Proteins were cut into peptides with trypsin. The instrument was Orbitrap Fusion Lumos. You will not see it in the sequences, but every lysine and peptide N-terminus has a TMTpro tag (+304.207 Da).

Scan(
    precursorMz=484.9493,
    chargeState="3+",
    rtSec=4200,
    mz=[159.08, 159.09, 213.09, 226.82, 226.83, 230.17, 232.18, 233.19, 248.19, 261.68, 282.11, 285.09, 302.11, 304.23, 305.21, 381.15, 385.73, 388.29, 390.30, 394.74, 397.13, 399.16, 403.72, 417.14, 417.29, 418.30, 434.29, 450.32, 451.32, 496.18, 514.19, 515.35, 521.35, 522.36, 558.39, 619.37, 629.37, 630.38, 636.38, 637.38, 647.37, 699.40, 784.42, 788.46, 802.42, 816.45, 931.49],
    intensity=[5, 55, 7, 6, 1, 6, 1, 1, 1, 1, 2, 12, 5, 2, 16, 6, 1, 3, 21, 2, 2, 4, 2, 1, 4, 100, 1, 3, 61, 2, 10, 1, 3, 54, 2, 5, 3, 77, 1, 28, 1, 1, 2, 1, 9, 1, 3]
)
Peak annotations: y(1) +K (451.32) | y(2) +A (522.36) | y(2)^2 (261.68) | y(3) +D (637.38) | b(1) +L (418.30) | b(2) +P (515.35) | b(3) +D (630.38) | b(4) +W (816.45) | b(5) +D (931.49) | y(1)-NH3 (434.29) | y(3)-H2O (619.37) | y(4)-NH3^2 (403.72) | a(1) (390.30) | a(4) (788.46) | internal PD (213.09) | internal DW (302.11) | internal PDW (399.16) | internal DWD (417.14) | internal PDWD (514.19) | W immonium (159.09) | whole tag (305.21)
Candidates: {"LPDWDAK": "99%"}
Modifications: only the fixed ones; Elemental formula: C55[13C]14H107N11[15N]4O18; Monoisotopic mass: 1451.8270 Da; Precursor mass error: -0.6 ppm; Bonds covered: 6 of 6; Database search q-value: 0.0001